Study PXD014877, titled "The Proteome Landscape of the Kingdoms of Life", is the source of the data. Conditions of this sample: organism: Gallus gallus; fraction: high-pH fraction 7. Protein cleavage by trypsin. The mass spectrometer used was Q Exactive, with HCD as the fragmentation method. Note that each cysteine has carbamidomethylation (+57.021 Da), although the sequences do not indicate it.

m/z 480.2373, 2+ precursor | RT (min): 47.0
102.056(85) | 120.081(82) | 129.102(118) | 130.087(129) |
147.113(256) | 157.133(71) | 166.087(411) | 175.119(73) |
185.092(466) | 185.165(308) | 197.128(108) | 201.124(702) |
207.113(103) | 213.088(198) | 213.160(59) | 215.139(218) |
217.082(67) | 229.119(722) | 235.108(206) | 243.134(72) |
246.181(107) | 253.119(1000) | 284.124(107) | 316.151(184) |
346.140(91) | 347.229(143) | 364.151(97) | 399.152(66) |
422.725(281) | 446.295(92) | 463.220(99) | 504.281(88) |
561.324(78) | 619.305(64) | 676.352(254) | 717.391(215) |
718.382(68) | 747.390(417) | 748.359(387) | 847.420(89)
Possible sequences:
* DPADDVTVK: 0.99
Mods: none
Monoisotopic mass: 958.4607 Da
Precursor error: -0.7 ppm
Intensity explained: 37%
Backbone bonds with an ion: 8 of 8
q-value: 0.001
Observed mass: 958.460 Da
Residues whose order the peaks leave open: none
Interpreted peaks:
102.056(85) none | 120.081(82) none | 129.102(118) y1-H2O | 130.087(129) y1-NH3 |
147.113(256) y1 | 157.133(71) none | 166.087(411) none | 175.119(73) none |
185.092(466) a2 | 185.165(308) none | 197.128(108) none | 201.124(702) none |
207.113(103) none | 213.088(198) b2 | 213.160(59) none | 215.139(218) y4-NH3(2+) |
217.082(67) none | 229.119(722) none | 235.108(206) none | 243.134(72) none |
246.181(107) y2 | 253.119(1000) none | 284.124(107) b3 | 316.151(184) internal-DVT |
346.140(91) none | 347.229(143) y3 | 364.151(97) none | 399.152(66) b4 |
422.725(281) y8(2+) | 446.295(92) y4 | 463.220(99) none | 504.281(88) none |
561.324(78) y5 | 619.305(64) none | 676.352(254) y6 | 717.391(215) none |
718.382(68) none | 747.390(417) y7 | 748.359(387) none | 847.420(89) none